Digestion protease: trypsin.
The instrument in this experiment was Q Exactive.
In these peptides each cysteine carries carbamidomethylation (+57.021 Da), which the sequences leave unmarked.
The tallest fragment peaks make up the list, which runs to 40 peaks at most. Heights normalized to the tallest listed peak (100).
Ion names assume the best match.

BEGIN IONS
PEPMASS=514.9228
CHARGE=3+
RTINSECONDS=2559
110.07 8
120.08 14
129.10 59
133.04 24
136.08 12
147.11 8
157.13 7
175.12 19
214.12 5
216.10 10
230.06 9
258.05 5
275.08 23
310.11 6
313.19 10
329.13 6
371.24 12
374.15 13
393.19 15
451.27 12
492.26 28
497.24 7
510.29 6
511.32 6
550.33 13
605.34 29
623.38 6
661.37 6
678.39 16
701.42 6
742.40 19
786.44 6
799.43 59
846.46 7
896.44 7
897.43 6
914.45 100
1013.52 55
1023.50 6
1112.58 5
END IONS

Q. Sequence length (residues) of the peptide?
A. The peptide has 14 residues.

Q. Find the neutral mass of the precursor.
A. 1541.747 Da, i.e. (m/z − 1.00728) × 3.

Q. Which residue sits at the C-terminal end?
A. Residue: arginine (R).

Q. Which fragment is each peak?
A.
175.12  y1
393.19  y3
492.26  y4
605.34  y5
742.40  y6
799.43  y7
914.45  y8
1013.52  y9
1112.58  y10
896.44  y8-H2O
897.43  y8-NH3
129.10  a2
214.12  NV internal
275.08  CN internal
310.11  N[+0.9840]GH internal
313.19  NVV internal
374.15  VCN internal
110.07  imm H
133.04  imm C(cam)

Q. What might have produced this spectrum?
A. GVCNVVN[+0.9840]GHLVSMR
Certainty: 99%
Competing matches: none close

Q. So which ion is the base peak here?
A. Peak m/z 914.45 -> y8: the last 8 residues (NGHLVSMR), charge 1+.

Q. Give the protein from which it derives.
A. Nucleotidyl transferase domain-containing protein (FUT82_15020, A0A0B7GYW3, Treponema phagedenis), residues 168 to 181.